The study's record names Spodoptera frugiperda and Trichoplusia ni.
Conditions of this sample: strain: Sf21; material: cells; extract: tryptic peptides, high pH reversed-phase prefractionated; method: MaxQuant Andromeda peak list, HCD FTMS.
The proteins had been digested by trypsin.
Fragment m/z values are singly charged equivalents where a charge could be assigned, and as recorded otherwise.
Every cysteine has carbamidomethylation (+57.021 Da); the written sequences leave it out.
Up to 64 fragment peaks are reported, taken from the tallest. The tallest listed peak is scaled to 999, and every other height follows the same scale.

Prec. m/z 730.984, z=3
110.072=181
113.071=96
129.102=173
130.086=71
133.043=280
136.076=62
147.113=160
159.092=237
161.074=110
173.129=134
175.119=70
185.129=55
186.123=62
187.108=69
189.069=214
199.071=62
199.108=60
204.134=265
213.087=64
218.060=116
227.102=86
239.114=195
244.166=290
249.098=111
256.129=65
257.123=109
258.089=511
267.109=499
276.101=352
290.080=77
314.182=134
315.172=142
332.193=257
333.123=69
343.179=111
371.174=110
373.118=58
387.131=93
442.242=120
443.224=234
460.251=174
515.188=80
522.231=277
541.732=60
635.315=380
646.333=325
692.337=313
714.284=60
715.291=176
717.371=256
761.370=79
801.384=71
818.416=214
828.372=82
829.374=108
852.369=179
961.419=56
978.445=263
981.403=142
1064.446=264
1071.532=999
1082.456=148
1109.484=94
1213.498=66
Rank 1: HEPSALGCETMCTAWQQGK
Assignment confidence: 99%
Modified residues: only the fixed ones | Theoretical neutral mass: 2189.9292 Da | Intensity explained: 63% | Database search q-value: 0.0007 | Precursor neutral mass: 2189.930 Da | Residues the ladder does not order: H1-E2, P3-A5
Fragment annotation:
immonium H: 110.072
y1-H2O: 129.102
y1-NH3: 130.086
immonium C(cam): 133.043
y1: 147.113
immonium W: 159.092
AL internal: 185.129
y2-H2O: 186.123
y2-NH3: 187.108
EP-CO internal: 199.108
y2: 204.134
GC internal: 218.060
EP internal: 227.102
a2: 239.114
b2-H2O: 249.098
PSA internal: 256.129
QQ internal: 257.123
b2: 267.109
CE internal: 290.080
y3-H2O: 314.182
y3: 332.193
CTA internal: 333.123
y4-H2O: 442.242
y4-NH3: 443.224
y4: 460.251
b5: 522.231
b10^2+: 541.732
b6: 635.315
y5: 646.333
b7: 692.337
y6: 717.371
y7-NH3: 801.384
y7: 818.416
b8: 852.369
y8-NH3: 961.419
y8: 978.445
b9: 981.403
b10-H2O: 1064.446
b10: 1082.456
y9: 1109.484
b11: 1213.498